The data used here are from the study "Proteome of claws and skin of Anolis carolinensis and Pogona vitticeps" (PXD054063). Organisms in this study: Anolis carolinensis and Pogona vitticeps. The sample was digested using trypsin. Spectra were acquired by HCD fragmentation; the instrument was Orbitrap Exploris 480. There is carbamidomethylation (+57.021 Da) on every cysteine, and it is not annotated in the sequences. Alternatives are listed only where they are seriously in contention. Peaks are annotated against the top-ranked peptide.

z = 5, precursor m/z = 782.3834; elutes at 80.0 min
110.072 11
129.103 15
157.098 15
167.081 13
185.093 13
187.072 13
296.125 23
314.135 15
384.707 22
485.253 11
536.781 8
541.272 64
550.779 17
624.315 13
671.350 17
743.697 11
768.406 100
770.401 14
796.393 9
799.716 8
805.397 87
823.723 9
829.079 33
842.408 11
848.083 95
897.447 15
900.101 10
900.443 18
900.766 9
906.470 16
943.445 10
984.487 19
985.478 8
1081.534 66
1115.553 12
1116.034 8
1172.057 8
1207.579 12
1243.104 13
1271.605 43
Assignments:
768.41: y6
848.08: b23^3
805.40: b21^3
1081.53: y9
541.27: y9^2
1271.61: b23^2
829.08: b22^3
296.13: int EPS-H2O
384.71: y6^2
984.49: y8
900.44: b25^3 iso1
550.78: b10^2
671.35: y5
906.47: b8
897.45: y7
157.10: int GV
314.14: int EPS
129.10: int GV-CO
1243.10: b22^2
624.32: b11^2
167.08: int PS-H2O
185.09: int PS
187.07: int GE
1207.58: b21^2
110.07: immonium H
485.25: y3
743.70: b19^3
900.10: b25^3
1172.06: b20^2
Putative peptide: YRVTGLTDGHFYEFRVSAENAAGVGEPSEPSVFYR
P(correct): 0.90
Modified residues: none
Molecular formula: C176H255N47O55
Calculated monoisotopic mass: 3906.8602 Da
Share of listed intensity explained: 88%
Cleavages seen: 15 of 34
Source protein: Titin (TTN, A0ABM5EUM0)
Position in protein: 27034-27068
Protein's organism: Pogona vitticeps
Measured neutral mass: 3906.881 Da
Order taken from the database: Y1-D8, G9-H10, Y12-E19, V24-G25, S31-V32, F33-R35